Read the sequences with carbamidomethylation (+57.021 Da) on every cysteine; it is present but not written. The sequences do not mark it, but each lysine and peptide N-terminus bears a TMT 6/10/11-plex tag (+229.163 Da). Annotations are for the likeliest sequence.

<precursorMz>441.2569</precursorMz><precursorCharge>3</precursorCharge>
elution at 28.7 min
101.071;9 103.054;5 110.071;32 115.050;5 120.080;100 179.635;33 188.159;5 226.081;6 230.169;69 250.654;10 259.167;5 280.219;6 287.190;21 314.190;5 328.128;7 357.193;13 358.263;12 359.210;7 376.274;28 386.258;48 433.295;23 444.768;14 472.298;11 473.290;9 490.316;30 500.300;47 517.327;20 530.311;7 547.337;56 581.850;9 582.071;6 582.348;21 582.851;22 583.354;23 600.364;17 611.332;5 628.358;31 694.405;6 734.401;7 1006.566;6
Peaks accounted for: 101.071 Imm-Q | 120.080 Imm-F | 230.169 cleaved tag | 287.190 b1 | 358.263 a2 | 376.274 y1 | 386.258 b2 | 473.290 y2-NH3 | 490.316 y2 | 500.300 b3 | 530.311 y3-NH3 | 547.337 y3 | 600.364 a4 | 611.332 b4-NH3 | 628.358 b4 | 694.405 y4
Sequence: GVNQFGNK [secure, 99%]
PTMs: only the fixed ones
Formula: C53[13C]8H98N14[15N]2O16
Precursor mass error: -5.1 ppm
Source protein: Cleavage and polyadenylation specificity factor subunit 5 (Nudt21, Q9CQF3)
Residues: 16-23
Precursor neutral mass: 1320.749 Da
Order taken from the database: none

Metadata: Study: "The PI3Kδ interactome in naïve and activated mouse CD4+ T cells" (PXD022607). The specimen is from Mus musculus. Conditions of this sample: material: CD4+ T cell blasts; extract: streptavidin affinity purification; mixed: p110δ-AviTag vs control pull-down, unstimulated vs TCR-stimulated. Proteolysis was carried out with trypsin. Instrument and fragmentation method: Q Exactive Plus, HCD.